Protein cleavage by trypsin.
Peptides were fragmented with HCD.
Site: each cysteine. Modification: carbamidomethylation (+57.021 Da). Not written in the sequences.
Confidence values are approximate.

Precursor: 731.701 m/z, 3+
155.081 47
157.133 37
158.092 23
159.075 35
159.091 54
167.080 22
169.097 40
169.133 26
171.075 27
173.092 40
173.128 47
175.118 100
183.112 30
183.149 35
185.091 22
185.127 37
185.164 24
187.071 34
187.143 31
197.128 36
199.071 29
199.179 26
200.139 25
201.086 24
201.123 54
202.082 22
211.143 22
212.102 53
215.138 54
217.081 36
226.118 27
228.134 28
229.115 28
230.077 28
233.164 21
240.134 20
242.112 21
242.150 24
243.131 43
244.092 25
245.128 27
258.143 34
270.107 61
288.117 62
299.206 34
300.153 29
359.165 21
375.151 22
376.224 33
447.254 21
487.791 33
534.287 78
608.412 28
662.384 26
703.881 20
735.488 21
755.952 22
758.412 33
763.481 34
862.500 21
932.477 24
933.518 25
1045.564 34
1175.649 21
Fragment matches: none
Peptide: unidentified
Precursor neutral mass: 2192.081 Da